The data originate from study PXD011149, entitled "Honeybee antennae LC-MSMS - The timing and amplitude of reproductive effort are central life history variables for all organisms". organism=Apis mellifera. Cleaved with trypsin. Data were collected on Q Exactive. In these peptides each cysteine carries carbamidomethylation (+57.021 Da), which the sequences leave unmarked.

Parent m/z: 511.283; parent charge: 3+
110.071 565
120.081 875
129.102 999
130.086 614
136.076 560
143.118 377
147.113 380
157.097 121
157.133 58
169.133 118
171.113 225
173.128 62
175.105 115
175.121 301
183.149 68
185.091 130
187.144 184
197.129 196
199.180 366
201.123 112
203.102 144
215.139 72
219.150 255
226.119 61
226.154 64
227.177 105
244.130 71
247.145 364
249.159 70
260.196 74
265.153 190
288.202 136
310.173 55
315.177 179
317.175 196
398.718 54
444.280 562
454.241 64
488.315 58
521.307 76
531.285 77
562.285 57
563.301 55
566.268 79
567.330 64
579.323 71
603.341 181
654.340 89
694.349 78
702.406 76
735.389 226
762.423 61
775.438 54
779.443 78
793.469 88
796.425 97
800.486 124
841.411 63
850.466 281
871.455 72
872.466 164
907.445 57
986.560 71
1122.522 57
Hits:
* TTLTEWDKIPSIK	very strong
Molecular formula: C70H114N16O22 | Backbone bonds with an ion: 6 of 12 | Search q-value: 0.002 | Organism: Apis mellifera | Observed mass: 1530.827 Da | Order taken from the database: L3-E5, D7-I9, P10-S11
Peak labels: 147.113 y1 +K, 260.196 y2 +I, 444.280 y4 +PS, 800.486 y7 +DKI, 986.560 y8 +W, 203.102 b2 +TT, 129.102 y1-H2O, 130.086 y1-NH3, 185.091 b2-H2O, 175.105 a2